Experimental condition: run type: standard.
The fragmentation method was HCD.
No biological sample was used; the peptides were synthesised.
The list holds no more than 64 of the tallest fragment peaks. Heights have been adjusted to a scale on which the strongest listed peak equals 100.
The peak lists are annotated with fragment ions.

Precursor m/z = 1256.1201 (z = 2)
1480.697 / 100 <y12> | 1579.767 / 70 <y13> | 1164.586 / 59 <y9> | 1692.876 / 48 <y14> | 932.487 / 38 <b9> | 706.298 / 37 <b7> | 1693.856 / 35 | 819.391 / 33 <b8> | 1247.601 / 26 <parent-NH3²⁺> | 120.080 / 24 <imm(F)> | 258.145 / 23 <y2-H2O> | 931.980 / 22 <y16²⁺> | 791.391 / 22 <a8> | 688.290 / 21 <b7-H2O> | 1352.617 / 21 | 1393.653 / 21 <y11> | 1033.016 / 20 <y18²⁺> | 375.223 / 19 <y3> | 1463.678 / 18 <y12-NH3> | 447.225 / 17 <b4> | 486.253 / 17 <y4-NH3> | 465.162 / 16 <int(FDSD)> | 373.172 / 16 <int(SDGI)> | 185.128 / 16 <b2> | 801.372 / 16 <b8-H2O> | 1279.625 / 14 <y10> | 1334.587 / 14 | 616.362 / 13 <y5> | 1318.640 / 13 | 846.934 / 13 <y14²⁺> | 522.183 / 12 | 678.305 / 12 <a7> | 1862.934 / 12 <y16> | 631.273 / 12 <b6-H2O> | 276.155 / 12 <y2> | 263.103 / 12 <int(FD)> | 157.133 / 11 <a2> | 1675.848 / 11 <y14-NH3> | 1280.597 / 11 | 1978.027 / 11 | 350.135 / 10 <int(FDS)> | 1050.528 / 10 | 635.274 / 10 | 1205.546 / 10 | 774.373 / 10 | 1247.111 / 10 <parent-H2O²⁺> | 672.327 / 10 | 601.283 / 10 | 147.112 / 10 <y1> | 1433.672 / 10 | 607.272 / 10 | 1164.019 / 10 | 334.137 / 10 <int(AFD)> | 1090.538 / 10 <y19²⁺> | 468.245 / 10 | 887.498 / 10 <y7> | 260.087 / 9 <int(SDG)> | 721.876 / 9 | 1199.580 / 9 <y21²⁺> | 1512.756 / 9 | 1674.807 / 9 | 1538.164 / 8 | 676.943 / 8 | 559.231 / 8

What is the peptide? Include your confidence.
LAFDSDGIIVSNDNYRDLQVEK (confidence 0.99)

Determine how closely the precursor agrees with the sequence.
Theoretical m/z 1256.1217; mass error -1.3 ppm.

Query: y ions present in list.
y1, y2, y3, y5, y7, y9, y10, y11, y12, y13, y14, y16, y18, y19 and y21.

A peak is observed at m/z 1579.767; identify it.
The m/z 1579.767 peak is y13, meaning the last 13 residues (VSNDNYRDLQVEK), charge 1+.

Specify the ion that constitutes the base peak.
m/z 1480.697 is labelled y12, which refers to the last 12 residues (SNDNYRDLQVEK), charge 1+.